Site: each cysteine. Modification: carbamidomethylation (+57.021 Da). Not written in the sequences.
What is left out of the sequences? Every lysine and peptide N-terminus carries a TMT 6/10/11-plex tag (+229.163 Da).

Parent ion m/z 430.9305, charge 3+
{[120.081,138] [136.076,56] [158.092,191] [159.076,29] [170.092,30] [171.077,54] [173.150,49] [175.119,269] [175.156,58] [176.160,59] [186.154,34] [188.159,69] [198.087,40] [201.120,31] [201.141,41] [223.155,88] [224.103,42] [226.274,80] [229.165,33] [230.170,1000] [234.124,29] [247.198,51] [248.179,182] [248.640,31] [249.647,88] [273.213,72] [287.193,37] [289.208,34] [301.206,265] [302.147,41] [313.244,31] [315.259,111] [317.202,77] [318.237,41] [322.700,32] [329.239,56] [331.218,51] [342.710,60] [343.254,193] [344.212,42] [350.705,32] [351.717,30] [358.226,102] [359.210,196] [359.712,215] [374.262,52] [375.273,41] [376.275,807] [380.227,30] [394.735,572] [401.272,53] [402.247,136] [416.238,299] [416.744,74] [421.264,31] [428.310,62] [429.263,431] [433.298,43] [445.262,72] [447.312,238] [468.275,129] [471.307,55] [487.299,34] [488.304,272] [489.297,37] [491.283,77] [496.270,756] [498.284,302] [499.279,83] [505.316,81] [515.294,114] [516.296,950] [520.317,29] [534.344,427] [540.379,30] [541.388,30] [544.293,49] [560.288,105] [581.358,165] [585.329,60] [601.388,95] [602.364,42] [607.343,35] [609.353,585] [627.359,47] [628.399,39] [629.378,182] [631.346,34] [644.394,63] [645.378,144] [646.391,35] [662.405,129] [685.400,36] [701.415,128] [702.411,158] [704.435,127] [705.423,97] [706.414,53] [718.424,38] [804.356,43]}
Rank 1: AQSLQSAK
Confidence: 99%
Other possibilities: none
Theoretical neutral mass: 1289.7709 Da | Precursor mass error: -0.9 ppm | Matched intensity: 41% | Bonds covered: 7 of 7 | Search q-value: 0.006 | Species: Homo sapiens | Observed mass: 1289.770 Da
Assigned peaks:
  230.170 tag ion
  273.213 a1
  301.206 b1
  322.700 y4-H2O++
  376.275 y1
  401.272 a2
  429.263 b2
  447.312 y2
  488.304 a3
  498.284 b3-H2O
  516.296 b3
  534.344 y3
  601.388 a4
  629.378 b4
  644.394 y4-H2O
  645.378 y4-NH3
  662.405 y4

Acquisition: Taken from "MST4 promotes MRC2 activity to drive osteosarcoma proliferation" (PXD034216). Source organism: Homo sapiens. Sample conditions: strain: SaOS-2; material: osteosarcoma cells; tmt mix: MST4 overexpression and empty vector control, three replicates each. Digestion was done with trypsin. Peptides were fragmented with HCD and the spectra were recorded on Orbitrap Fusion.